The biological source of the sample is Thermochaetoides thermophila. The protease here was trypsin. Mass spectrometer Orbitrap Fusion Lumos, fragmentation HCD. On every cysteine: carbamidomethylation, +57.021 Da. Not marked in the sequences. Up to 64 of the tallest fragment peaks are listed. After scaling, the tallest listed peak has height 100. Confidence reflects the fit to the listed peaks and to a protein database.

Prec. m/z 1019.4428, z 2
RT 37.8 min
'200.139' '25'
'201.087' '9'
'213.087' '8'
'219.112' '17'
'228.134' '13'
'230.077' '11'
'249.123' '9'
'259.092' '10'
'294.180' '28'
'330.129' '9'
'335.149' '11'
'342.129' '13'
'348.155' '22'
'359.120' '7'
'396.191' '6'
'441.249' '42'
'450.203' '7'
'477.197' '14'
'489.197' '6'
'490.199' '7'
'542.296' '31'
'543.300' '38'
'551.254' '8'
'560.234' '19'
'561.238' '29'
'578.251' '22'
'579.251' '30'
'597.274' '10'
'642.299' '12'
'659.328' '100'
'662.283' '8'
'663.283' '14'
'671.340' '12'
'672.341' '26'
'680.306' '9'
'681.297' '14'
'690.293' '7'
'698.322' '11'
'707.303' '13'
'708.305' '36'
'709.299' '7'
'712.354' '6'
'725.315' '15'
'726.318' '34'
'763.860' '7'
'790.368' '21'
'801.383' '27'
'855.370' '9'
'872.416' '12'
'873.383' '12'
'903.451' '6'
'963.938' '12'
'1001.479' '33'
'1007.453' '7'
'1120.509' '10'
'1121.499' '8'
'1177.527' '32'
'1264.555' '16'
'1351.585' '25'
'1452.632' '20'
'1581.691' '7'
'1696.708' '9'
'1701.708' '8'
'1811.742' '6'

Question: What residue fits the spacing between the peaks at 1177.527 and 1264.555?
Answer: Peak-to-peak difference 87.028; matches serine (S), residue mass 87.032.

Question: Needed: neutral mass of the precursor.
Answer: Neutral mass = 2 × (m/z − 1.00728) = 2036.871 Da.

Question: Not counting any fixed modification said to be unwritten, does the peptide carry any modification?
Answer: Negative.

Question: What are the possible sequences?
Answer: NINDETSSGGCLMPNLCR (confidence 0.99)

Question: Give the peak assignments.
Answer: 335.149 (y2), 659.328 (y5), 790.368 (y6), 903.451 (y7), 1120.509 (y9), 1177.527 (y10), 1264.555 (y11), 1351.585 (y12), 1452.632 (y13), 1581.691 (y14), 1696.708 (y15), 228.134 (b2), 642.299 (y5-NH3), 200.139 (a2), 359.120 (int NDE)

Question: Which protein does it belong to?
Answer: Protein BIG1 (CTHT_0027910, G0S7F0, Chaetomium thermophilum), residues 102 to 119.